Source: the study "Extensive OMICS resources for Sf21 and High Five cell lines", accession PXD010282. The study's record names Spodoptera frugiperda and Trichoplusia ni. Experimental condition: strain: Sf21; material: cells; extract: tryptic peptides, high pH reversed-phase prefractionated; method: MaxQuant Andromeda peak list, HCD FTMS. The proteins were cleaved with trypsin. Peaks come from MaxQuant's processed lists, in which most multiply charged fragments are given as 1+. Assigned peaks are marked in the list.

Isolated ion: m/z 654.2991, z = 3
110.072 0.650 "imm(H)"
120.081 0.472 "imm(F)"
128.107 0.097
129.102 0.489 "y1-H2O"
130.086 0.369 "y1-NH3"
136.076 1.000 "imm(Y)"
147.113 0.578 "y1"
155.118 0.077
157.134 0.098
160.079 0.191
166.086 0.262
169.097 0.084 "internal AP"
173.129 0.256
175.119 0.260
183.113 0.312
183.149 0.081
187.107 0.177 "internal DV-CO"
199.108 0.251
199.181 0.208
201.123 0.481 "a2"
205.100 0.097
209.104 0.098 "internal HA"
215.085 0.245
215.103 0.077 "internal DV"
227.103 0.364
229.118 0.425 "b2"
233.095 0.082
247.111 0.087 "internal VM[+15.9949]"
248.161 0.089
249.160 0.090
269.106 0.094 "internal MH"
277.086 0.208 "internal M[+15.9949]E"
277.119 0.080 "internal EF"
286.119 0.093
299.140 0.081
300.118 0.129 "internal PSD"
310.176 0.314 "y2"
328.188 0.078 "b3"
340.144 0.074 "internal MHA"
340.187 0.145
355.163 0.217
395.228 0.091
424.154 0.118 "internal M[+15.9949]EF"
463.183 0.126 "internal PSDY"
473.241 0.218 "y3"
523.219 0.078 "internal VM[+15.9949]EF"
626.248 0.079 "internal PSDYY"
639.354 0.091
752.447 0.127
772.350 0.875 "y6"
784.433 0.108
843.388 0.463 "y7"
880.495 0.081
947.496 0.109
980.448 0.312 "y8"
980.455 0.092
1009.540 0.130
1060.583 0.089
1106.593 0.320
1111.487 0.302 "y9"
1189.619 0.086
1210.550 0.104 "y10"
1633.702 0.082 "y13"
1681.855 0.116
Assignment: LDVM[+15.9949]EFVMHAPSDYYK
Match probability: 98%
PTMs: oxidation on M4
Chemical formula: C89H129N19O27S2
Calculated mass: 1959.8747 Da
Mass error: +0.4 ppm
Bonds covered: 10 of 15
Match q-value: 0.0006
Protein match: GATA zinc finger domain-containing protein 1 (LOC126911372, A0A2H1V667)
Observed mass: 1959.875 Da